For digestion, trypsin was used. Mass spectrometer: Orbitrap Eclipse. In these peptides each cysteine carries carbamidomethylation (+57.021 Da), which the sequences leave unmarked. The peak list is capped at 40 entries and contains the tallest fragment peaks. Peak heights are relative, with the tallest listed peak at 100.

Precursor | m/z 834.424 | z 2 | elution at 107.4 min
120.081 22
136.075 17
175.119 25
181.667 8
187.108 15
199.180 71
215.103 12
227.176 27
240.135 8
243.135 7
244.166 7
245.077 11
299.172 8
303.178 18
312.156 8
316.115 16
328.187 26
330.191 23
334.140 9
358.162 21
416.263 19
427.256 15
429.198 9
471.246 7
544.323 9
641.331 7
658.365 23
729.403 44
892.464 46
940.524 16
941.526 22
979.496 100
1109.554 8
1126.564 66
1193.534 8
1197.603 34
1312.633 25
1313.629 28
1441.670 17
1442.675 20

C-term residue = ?
Arginine (R).

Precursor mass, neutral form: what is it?
1666.833 Da, which is the difference m/z − 1.00728 multiplied by 2.

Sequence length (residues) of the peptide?
Length: 15 residues.

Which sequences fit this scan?
LLEDAFSYANQLGAR
Conf.: 99%

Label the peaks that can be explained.
175.12 -> y_1, 303.18 -> y_3, 416.26 -> y_4, 544.32 -> y_5, 658.37 -> y_6, 729.40 -> y_7, 892.46 -> y_8, 979.50 -> y_9, 1126.56 -> y_10, 1197.60 -> y_11, 1312.63 -> y_12, 1441.67 -> y_13, 227.18 -> b_2, 471.25 -> b_4, 641.33 -> y_6-NH3, 199.18 -> a_2, 243.14 -> internal LE, 245.08 -> internal ED, 299.17 -> internal QLG, 316.12 -> internal EDA, 334.14 -> internal DAF, 358.16 -> internal LED, 429.20 -> internal LEDA, 120.08 -> immonium F, 136.08 -> immonium Y, 1313.63 -> y_12 isotope, 1442.68 -> y_13 isotope

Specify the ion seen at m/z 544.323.
mz=544.323; ion=y_5; description=the last 5 residues (QLGAR), charge 1+

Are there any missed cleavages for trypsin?
None present.

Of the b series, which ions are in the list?
b2 and b4.

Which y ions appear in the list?
y1, y3, y4, y5, y6, y7, y8, y9, y10, y11, y12 and y13.